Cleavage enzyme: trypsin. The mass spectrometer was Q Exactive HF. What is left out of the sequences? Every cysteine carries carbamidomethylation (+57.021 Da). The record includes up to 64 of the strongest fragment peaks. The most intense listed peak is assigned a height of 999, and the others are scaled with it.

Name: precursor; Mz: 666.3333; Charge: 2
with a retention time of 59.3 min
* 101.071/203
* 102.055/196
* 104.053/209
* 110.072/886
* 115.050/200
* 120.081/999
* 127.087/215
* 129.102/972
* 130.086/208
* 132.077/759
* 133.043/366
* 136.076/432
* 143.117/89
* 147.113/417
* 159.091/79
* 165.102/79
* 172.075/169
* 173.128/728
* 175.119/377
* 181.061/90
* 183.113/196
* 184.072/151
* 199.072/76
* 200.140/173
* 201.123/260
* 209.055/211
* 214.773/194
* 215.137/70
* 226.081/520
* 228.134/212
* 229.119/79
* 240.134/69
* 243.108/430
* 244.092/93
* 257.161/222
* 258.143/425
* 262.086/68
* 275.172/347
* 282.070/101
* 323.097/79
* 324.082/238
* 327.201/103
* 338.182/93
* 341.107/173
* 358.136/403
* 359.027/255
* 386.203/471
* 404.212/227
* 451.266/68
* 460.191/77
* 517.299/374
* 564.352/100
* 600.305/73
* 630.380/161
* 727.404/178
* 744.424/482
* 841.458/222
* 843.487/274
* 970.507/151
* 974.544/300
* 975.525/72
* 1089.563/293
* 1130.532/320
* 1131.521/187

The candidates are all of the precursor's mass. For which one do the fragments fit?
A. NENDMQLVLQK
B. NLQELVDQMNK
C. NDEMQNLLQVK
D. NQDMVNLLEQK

The answer is D. Per candidate, the matched b and y ions number 5 for A, 2 for B, 1 for C and 11 for D.

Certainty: 99%
Peak assignments:
- 101.071: immonium Q
- 102.055: immonium E
- 104.053: immonium M
- 129.102: y1-18
- 130.086: y1-17
- 147.113: y1
- 226.081: b2-17
- 243.108: b2
- 257.161: y2-18
- 258.143: y2-17
- 275.172: y2
- 327.201: int(VNL)
- 341.107: b3-17
- 358.136: b3
- 386.203: y3-18
- 404.212: y3
- 517.299: y4
- 600.305: y10-18^2+
- 630.380: y5
- 727.404: y6-17
- 744.424: y6
- 843.487: y7
- 974.544: y8
- 1089.563: y9